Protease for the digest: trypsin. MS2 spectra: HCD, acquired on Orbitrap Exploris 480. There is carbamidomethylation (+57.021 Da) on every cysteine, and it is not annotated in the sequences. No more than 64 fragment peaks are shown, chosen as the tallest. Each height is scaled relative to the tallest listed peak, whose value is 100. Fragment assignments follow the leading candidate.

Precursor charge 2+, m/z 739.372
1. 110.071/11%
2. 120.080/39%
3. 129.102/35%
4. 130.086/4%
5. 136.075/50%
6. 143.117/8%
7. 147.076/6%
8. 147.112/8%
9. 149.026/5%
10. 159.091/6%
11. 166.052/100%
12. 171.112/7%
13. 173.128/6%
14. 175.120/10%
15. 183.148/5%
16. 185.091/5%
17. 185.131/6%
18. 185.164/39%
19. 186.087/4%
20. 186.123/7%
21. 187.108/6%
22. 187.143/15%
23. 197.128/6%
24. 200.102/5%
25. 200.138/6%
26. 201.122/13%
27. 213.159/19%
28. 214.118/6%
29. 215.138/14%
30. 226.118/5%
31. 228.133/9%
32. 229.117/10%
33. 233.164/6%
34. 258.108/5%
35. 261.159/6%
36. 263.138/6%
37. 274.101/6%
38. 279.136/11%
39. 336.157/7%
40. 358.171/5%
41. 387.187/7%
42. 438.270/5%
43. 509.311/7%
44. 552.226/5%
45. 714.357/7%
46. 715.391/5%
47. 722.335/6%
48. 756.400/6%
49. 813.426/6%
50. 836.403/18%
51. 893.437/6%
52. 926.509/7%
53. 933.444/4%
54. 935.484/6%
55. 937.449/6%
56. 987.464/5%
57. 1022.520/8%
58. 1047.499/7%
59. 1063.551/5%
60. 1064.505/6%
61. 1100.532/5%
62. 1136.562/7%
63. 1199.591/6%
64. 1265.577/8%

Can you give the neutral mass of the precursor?
The m/z less the proton mass (1.00728), all multiplied by 2, is 1476.729 Da.

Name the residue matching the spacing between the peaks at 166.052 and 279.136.
The separation is 113.084, consistent with leucine or isoleucine (L/I) at residue mass 113.084.

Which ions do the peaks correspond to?
y1 at 166.052, y2 at 279.136, y3 at 336.157, y5 at 552.226, y7 at 722.335, y11 at 1265.577, b2 at 213.159, b6 at 756.400, b7 at 813.426, b8 at 926.509, b11 at 1199.591, y2-CH4SO at 215.138, y4-CH4SO at 387.187, a2 at 185.164, TDG internal at 274.101, NDK internal at 358.171, immonium W at 159.091

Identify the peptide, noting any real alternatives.
VLNDKWGITDGLM(+15.99) [99%]

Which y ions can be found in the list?
y1, y2, y3, y5, y7 and y11.

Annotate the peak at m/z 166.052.
Peak m/z 166.052 -> y1: the last residue (M), charge 1+.

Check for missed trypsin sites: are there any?
Cleavage was missed after K5, for a total of 1.

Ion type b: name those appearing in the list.
b2, b6, b7, b8 and b11.